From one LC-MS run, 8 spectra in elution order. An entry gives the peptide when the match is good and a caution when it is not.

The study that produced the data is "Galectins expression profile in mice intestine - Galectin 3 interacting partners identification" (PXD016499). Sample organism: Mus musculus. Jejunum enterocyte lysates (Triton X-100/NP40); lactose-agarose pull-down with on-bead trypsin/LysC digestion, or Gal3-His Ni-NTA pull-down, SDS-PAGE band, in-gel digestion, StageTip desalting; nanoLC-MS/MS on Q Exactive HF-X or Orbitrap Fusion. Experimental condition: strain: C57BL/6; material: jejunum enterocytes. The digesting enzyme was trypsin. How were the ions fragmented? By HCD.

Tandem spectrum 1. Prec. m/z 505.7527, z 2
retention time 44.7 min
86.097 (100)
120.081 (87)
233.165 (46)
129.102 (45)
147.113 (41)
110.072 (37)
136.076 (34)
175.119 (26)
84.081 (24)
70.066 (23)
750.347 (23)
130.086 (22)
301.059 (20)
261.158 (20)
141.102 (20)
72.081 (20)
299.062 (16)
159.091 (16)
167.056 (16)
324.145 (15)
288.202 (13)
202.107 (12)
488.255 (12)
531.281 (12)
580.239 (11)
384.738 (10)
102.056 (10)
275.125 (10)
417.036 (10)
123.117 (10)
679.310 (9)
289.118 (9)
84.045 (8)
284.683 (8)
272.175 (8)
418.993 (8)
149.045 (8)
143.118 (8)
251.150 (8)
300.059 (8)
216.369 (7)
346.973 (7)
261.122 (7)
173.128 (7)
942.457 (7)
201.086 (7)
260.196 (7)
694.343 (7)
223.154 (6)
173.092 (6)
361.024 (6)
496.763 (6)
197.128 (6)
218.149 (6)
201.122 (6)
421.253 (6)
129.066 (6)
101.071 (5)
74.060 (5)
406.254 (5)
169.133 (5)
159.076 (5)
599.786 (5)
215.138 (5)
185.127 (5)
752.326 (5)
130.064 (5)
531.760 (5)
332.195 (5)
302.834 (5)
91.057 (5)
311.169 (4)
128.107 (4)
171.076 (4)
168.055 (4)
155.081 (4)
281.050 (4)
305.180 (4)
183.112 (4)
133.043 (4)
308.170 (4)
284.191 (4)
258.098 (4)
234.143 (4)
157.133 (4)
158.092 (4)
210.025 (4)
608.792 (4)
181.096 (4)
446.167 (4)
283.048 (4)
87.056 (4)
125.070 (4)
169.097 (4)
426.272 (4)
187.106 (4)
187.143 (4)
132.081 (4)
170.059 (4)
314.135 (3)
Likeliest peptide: FLAVC[Carbamidomethyl]DASK
Match probability: 0.98
Elemental formula: C44H71N11O14S | Bond coverage: 6 of 8 | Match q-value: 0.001 | Organism: Mus musculus
Annotated peaks: Imm-V (72.081), Imm-K-17 (84.081), Imm-L/I (86.097), Imm-F (120.081), y1-18 (129.102), y1-17 (130.086), Imm-C(cam) (133.043), y1 (147.113), a2 (233.165), y2 (234.143), b2 (261.158), y3 (305.180), b3 (332.195), int. AVC[Carbamidomethyl]D (446.167), y5 (580.239), y6 (679.310), y7 (750.347)

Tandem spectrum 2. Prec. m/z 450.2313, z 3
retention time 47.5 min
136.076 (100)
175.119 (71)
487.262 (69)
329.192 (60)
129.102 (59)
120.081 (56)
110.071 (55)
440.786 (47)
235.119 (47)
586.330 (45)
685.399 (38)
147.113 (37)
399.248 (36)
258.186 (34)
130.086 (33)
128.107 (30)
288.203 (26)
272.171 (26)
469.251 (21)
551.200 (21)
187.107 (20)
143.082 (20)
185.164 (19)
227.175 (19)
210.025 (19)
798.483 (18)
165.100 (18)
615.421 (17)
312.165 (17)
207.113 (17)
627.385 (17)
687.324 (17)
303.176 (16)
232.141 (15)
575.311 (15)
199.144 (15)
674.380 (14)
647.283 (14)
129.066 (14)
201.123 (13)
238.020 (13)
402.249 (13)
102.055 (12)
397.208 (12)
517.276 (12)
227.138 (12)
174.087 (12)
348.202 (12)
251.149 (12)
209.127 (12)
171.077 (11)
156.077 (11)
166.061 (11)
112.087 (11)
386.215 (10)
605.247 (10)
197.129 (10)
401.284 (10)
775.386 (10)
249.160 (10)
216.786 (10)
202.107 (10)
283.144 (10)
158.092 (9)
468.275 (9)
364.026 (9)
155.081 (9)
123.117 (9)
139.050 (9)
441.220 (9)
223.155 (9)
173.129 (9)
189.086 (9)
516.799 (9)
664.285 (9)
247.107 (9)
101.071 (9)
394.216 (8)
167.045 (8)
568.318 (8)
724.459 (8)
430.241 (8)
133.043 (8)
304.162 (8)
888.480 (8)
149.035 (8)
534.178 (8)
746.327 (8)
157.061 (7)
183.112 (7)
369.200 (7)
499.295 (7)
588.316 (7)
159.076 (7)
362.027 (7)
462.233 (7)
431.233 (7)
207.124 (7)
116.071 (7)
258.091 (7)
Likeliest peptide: [Acetyl]-NC[Carbamidomethyl]PHIVVGTPGR
Match probability: 0.90
Elemental formula: C57H93N19O17S | Bond coverage: 11 of 11 | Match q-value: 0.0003 | Organism: Mus musculus
Annotated peaks: Imm-H (110.071), Imm-R-17 (112.087), a1 (129.066), Imm-C(cam) (133.043), b1 (157.061), y1-17 (158.092), y3^2 (165.100), y1 (175.119), y4-17^2 (207.113), y2 (232.141), y3-17 (312.165), y3 (329.192), int. PHI (348.202), y4 (430.241), y9^2 (468.275), y5-18 (469.251), y5 (487.262), y10^2 (516.799), b4-17 (534.178), b4 (551.200), y6-18 (568.318), y6 (586.330), b5 (664.285), y7 (685.399), b6-17 (746.327), y8 (798.483)

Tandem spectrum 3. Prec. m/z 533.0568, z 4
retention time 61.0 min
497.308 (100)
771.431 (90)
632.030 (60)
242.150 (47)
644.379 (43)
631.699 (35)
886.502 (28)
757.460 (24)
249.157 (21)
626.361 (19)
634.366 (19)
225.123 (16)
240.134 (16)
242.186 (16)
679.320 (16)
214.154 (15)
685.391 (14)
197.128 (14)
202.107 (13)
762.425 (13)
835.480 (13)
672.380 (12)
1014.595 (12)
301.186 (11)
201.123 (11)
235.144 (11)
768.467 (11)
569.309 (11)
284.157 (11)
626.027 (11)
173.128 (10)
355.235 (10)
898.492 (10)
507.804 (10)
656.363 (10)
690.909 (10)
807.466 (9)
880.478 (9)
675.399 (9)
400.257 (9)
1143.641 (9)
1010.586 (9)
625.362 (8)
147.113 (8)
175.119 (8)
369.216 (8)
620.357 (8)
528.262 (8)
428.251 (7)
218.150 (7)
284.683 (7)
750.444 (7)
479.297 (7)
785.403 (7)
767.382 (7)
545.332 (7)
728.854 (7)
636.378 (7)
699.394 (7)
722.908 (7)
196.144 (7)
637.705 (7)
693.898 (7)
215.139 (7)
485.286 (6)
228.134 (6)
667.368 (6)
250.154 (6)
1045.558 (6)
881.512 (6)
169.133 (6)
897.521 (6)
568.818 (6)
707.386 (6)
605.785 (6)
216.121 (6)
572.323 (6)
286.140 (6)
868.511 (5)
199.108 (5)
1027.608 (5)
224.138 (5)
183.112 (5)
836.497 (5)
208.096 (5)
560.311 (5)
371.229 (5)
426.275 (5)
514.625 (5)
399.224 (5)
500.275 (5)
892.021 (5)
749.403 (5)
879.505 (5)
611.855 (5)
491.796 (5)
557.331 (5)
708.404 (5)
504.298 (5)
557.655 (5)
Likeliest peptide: IQLKPTSIEKEIFPVM[Carbamidomethyl]AK
Match probability: 0.40
Alternatives: another sequence or form 0.60
Annotated peaks: y1 (147.113), y2-17 (201.123), a2 (214.154), y2 (218.150), b2-18 (224.138), b2-17 (225.123), b2 (242.150), b3 (355.235), y9^2 (560.311), b11-18^2 (625.362), b11^2 (634.366), y11-18^2 (672.380), b12^2 (690.909), y6 (749.403), b7-18 (750.444), b7 (768.467), b9 (1010.586)

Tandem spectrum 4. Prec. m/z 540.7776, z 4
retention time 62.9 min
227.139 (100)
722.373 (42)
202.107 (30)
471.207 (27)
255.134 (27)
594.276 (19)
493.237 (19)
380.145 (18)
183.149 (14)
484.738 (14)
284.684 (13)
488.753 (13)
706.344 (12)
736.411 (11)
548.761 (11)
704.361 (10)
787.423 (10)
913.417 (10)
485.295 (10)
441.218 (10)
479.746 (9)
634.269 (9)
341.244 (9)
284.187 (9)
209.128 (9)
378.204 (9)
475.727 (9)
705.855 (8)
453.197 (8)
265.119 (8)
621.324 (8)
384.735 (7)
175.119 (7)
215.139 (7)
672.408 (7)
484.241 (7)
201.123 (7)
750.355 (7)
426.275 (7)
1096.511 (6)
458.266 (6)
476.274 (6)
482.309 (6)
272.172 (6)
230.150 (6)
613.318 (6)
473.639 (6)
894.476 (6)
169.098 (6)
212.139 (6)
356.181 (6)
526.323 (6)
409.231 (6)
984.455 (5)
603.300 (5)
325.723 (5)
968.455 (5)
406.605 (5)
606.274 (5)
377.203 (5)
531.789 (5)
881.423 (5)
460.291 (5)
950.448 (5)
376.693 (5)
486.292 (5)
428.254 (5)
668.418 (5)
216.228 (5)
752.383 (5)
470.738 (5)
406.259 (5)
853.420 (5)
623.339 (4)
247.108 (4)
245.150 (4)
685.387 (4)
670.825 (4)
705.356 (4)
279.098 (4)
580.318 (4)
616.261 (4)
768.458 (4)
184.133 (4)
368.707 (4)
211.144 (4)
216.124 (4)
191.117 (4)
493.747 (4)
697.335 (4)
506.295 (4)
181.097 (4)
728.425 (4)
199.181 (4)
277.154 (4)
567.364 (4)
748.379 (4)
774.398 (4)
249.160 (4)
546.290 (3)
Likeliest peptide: [Delta:H(2)C(2)]-RGHVFEESQVAGTPM[Oxidation]FVVK
Match probability: 0.30
Alternatives: another sequence or form 0.70
Annotated peaks: y6^2 (368.707), b6^2 (376.693), b3 (377.203), b7^2 (441.218), b4-18 (458.266), b8-18^2 (475.727), b4 (476.274), b8^2 (484.738), b9^2 (548.761), b5 (623.339), y6-64 (672.408), y6 (736.411), b6 (752.383), b7 (881.423), y8 (894.476), b8-18 (950.448), b8 (968.455), b9 (1096.511)

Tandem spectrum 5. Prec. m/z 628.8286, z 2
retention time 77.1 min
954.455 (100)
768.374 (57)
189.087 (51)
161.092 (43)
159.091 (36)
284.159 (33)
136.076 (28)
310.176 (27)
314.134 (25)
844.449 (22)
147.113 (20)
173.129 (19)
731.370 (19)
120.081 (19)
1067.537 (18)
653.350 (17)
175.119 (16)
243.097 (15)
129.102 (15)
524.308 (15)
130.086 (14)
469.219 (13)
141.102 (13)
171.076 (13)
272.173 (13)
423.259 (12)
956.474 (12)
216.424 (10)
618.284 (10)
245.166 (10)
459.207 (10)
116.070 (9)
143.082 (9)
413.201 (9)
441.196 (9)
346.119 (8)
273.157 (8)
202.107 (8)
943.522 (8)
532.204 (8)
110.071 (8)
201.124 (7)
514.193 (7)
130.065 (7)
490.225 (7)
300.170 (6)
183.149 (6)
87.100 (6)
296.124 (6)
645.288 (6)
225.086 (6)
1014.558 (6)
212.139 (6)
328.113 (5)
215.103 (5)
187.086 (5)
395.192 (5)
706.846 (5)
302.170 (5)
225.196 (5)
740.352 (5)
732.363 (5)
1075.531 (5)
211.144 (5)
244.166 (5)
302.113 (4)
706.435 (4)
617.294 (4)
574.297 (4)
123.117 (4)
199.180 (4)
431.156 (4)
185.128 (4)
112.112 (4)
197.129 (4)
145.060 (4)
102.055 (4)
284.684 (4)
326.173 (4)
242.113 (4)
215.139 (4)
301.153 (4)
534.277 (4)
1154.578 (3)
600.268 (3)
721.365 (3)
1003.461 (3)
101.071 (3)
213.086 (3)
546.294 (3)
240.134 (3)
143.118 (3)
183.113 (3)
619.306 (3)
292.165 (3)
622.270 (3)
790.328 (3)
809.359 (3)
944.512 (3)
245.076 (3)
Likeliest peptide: [Acetyl]-EAAVLLQAEDR
Match probability: 0.75
Alternatives: another sequence or form 0.25
Annotated peaks: Imm-Q (101.071), Imm-E (102.055), y1 (175.119), a2 (215.103), b2-18 (225.086), b2 (243.097), b3-18 (296.124), b3 (314.134), b4-18 (395.192), b4 (413.201), y4 (490.225), y5-18 (600.268), y5 (618.284), y6 (731.370), y7 (844.449), y8 (943.522), y9 (1014.558)

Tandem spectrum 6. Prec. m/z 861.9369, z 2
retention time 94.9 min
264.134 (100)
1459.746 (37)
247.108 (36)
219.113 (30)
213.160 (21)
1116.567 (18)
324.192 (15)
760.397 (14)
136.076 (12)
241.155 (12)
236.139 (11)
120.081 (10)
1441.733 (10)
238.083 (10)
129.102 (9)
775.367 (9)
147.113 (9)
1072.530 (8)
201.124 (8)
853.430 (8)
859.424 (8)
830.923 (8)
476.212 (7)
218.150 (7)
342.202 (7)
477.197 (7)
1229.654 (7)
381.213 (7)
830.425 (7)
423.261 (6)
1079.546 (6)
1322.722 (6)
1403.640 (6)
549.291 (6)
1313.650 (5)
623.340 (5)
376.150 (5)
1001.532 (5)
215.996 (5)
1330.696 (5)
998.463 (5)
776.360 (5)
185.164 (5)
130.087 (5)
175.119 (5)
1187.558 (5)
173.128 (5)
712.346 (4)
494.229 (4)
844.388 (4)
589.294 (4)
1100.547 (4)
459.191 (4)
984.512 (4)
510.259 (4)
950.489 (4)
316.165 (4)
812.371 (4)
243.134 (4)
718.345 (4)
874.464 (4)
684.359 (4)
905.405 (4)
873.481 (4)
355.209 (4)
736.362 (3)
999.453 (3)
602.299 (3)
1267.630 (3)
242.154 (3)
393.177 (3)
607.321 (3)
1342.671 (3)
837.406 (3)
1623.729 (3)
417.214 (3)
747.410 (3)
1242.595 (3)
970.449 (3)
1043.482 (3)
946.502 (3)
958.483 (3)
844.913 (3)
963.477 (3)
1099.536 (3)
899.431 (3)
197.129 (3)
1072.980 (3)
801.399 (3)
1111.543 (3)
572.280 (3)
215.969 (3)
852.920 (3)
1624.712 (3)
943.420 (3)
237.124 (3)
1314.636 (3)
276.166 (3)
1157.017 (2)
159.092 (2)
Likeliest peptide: QLETIDQLHLEYAK with a sodium ion in place of a proton (+21.982 Da); the site is not settled
Match probability: 0.90
Organism: Mus musculus
Annotated peaks: y1-18 (129.102), y1-17 (130.087), Imm-Y (136.076), y1 (147.113), y2-17 (201.124), y2 (218.150), b2 (242.154), b3-17 (376.150), y3 (381.213), b3 (393.177), b4-18 (476.212), b4-17 (477.197), b4 (494.229), y4 (510.259), b5-18 (589.294), b10^2 (607.321), y5 (623.340), y6 (760.397), parent-18^2 (852.920), parent-17^2 (853.430), y7 (873.481), b8 (963.477), y8-17 (984.512), y8 (1001.532), y9-17 (1099.536), b9 (1100.547), y9 (1116.567), y10 (1229.654), y11-17 (1313.650), y11 (1330.696), b11 (1342.671)

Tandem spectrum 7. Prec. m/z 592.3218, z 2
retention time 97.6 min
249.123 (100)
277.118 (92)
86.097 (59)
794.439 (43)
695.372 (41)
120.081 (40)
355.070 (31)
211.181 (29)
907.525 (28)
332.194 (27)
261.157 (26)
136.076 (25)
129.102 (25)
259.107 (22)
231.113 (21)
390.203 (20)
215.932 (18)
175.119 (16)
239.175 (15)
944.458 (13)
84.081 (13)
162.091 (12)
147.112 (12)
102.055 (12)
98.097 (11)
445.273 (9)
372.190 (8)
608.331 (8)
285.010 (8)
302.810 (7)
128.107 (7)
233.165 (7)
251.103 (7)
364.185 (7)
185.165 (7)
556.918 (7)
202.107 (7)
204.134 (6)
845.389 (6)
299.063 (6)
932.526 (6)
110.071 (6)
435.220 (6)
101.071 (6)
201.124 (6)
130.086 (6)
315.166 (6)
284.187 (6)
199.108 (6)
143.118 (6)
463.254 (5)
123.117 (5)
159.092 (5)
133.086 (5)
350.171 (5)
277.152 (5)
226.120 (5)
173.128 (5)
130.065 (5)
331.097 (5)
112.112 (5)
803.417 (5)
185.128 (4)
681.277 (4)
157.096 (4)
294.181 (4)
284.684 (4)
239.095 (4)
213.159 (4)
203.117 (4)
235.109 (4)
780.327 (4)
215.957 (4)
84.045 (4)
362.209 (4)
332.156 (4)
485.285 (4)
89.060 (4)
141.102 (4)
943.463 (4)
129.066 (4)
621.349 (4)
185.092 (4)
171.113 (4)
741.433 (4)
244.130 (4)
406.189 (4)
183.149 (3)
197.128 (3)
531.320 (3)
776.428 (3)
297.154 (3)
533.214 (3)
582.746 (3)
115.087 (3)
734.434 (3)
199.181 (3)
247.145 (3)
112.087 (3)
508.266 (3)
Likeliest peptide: [Acetyl]-SFLVSYIANK
Match probability: 0.75
Alternatives: another sequence or form 0.25
Annotated peaks: Imm-K-17 (84.081), Imm-L/I (86.097), a1 (102.055), Imm-F (120.081), y1-18 (129.102), y1-17 (130.086), Imm-Y (136.076), y1 (147.112), int. IA (185.128), int. LV-28 (185.165), int. LV (213.159), y2-17 (244.130), a2 (249.123), int. SY (251.103), b2-18 (259.107), y2 (261.157), b2 (277.118), int. YI (277.152), y3-17 (315.166), y3 (332.194), int. VSY (350.171), a3 (362.209), int. SYI (364.185), b3-18 (372.190), b3 (390.203), int. SYIA (435.220), y4 (445.273), int. LVSY (463.254), y5 (608.331), y6 (695.372), y7-18 (776.428), y7 (794.439), y8 (907.525)

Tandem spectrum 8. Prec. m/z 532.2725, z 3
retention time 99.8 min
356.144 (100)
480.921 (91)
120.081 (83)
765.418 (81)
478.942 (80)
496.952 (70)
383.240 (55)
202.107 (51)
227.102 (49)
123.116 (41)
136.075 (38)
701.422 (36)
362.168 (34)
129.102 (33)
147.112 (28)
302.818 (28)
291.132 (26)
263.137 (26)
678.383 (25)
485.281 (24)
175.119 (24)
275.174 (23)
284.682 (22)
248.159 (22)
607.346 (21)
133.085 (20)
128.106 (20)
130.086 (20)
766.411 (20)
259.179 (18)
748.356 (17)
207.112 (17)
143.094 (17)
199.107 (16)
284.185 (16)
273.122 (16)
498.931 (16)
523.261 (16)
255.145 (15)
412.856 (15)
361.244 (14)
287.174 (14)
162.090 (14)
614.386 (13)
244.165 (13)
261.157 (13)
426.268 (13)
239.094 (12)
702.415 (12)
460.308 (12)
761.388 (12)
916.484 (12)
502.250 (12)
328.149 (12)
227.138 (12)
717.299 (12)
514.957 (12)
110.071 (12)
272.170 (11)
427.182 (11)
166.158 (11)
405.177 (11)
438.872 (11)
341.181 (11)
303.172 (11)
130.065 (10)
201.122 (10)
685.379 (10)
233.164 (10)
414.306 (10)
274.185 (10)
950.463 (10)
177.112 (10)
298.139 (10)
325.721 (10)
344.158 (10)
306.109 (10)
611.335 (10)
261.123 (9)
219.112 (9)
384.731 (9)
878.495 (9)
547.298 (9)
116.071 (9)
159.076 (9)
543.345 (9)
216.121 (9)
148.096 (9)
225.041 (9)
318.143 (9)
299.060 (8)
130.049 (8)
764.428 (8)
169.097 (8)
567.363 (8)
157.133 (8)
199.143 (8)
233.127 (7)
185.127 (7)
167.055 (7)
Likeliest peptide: [Acetyl]-TFAPEEISAM[Oxidation]VLTK
Match probability: 0.85
Alternatives: another sequence or form 0.15
Elemental formula: C71H115N15O24S | Bond coverage: 10 of 13 | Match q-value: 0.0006 | Organism: Mus musculus
Annotated peaks: a1 (116.071), Imm-F (120.081), y1-18 (129.102), y1-17 (130.086), y1 (147.112), y2 (248.159), a2 (263.137), b2-18 (273.122), b2 (291.132), int. APE (298.139), int. SAM[Oxidation] (306.109), b3-18 (344.158), int. PEE (356.144), y3 (361.244), b3 (362.168), int. SAM[Oxidation]V (405.177), int. APEE (427.182), y4 (460.308), y5-64 (543.345), y5 (607.346), y6-64 (614.386), y6 (678.383), b6 (717.299), y7 (765.418), y8 (878.495)